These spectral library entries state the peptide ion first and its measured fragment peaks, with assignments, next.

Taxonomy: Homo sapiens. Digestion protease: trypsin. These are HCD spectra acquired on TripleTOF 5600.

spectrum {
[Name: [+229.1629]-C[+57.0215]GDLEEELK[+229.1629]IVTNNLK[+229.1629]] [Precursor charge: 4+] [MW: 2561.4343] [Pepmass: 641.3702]
110.07   6
159.09   7
178.33   11
230.17   100 intact tag
241.08   9 internal EE-H2O
259.09   8 internal EE
313.24   7
330.27   8
376.28   78 y1
386.26   17
447.31   24
471.35   16 y2-H2O
489.36   23 y2
560.40   16
562.25   80 b3
572.37   9
600.39   13 internal ELK[+229.1629]
603.40   14 y3
636.88   25
675.34   39 b4
700.42   6 y4-NH3
702.41   12
702.91   13
717.45   10 y4
729.43   10 internal EELK[+229.1629]
737.92   8
752.91   14
766.43   13
766.91   62 b9++
776.38   8 a5
801.47   11 y5-NH3
804.38   43 b5
809.46   6
818.49   19 y5
821.36   6
823.45   13 b10++
880.99   9
933.42   19 b6
1062.46   20 b7
1192.57   7
}
Certainty: confident

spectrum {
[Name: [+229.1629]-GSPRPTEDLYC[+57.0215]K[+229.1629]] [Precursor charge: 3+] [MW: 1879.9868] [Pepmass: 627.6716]
110.07   24
120.08   19
136.08   21 immonium Y
155.08   9
175.12   12
178.34   17
188.16   13
230.17   100 intact tag
237.13   13
248.18   29
287.19   21 b1
314.19   8 b4++
346.23   11 a2
374.23   32 b2
376.28   27 y1
416.24   9
443.18   12 internal PTED
488.31   8
499.29   9
535.28   45 b8++
536.31   36 y2
540.34   17
582.36   9
585.36   8
601.32   22
610.36   38 b4-NH3
671.39   8
699.37   18 y3
720.40   12
748.38   11
812.46   19 y4
862.44   23
912.43   13
927.50   8
1052.53   15 b8-NH3
1069.56   22 b8
1190.71   11
1232.68   10
1566.75   8
1568.76   10
}
Certainty: confident

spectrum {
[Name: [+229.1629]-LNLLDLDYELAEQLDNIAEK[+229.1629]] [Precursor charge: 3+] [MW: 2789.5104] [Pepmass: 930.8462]
120.08   4
136.08   54 immonium Y
173.09   4 internal AE-CO
178.34   42
197.13   5
201.09   6 internal AE
201.12   4 internal LD-CO
229.12   12 internal LD
230.17   46 intact tag
240.10   7
251.10   8 internal DY-CO
279.10   8 internal DY
293.11   10 internal YE
315.26   4 a1
329.13   5
343.25   9 b1
344.15   8 internal DLD
376.28   38 y1
399.75   6
457.30   20 b2
505.32   34 y2
542.39   11 a3
570.38   34 b3
573.20   5
576.36   41 y3
642.38   8
683.47   26 b4
689.44   11 y4
755.46   6
798.49   70 b5
803.49   8 y5
911.57   15 b6
918.51   13 y6
1014.55   6
1025.60   6
1026.60   100 b7
1031.58   6 y7
1161.70   4
1189.67   14 b8
1318.71   27 b9
}
Certainty: confident

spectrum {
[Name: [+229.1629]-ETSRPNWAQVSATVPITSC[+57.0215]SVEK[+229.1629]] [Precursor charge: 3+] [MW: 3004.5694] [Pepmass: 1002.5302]
133.04   8 immonium C(cam)
138.05   10
159.09   16 immonium W
173.15   7
175.12   14
178.33   39
183.15   28 internal PI-CO
211.14   10 internal PI
230.17   100 intact tag
248.18   30
376.28   51 y1
489.36   19
505.32   21 y2
586.31   9 b8++
594.83   8
604.39   17 y3
636.34   10
650.34   59 b9++
674.36   9
685.86   12
686.37   21 b4-NH3
691.42   12 y4
699.87   19 b10++
703.41   9
729.39   9
734.39   8 b11-H2O++
743.39   25 b11++
778.91   16 b12++
807.42   9
820.43   19 b13-H2O++
829.43   8 b13++
851.44   9 y5
897.46   15 b6-NH3
938.49   10 y6
1039.53   23 y7
1249.67   15 y9
1271.66   7
1282.65   8 b9-NH3
1370.74   9
1457.74   8
}
Certainty: confident